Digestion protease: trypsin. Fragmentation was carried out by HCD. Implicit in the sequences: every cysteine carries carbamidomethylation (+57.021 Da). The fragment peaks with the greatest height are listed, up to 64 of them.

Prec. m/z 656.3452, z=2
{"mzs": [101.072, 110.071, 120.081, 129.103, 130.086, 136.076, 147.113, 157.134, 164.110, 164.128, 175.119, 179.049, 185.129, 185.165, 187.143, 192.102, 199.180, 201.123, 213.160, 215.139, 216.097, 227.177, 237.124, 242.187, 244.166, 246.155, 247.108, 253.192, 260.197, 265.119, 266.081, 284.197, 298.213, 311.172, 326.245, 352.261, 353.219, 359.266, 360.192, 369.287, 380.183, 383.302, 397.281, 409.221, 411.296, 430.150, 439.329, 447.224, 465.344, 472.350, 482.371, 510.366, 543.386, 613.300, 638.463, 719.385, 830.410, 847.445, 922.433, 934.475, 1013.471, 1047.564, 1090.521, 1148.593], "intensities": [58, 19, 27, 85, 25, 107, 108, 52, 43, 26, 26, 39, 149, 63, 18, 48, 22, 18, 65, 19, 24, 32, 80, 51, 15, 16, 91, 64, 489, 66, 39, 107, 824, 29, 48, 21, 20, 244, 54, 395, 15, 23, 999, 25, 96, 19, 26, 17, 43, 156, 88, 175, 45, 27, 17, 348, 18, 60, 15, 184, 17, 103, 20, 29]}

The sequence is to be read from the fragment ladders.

In neutral form, the 2+ precursor at m/z 656.3452 has a mass of 1310.676 Da.

y series | from C-terminus | start H2O + H+ (19.018):
y1 175.119: +156.101 = R
y2 246.155: +71.036 = A
y3 409.221: +163.066 = Y
y? 719.385: +310.164 = unidentified residues
y? 847.445: +128.060 = Q
y? 934.475: +87.030 = S
y? 1047.564: +113.089 = L/I
y? 1148.593: +101.029 = T
End of the y ladder to MH+: 163.09 = Y

From these steps alone: YTLSQ(310.164 Da)YAR. Any L could be I.

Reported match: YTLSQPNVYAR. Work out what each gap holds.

Gap 310.164 -> PNV (310.164)
Its calculated mass is 1310.662 Da, and the precursor gives 1310.676.

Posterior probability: 0.90
Annotation: Imm-Q = 101.072, Imm-Y = 136.076, y1 = 175.119, a2 = 237.124, y2 = 246.155, b2-H2O = 247.108, b2 = 265.119, y6^2 = 360.192, y3 = 409.221, b4-H2O = 447.224, y6 = 719.385, y7-NH3 = 830.410, y7 = 847.445, y8 = 934.475, y9 = 1047.564, y10 = 1148.593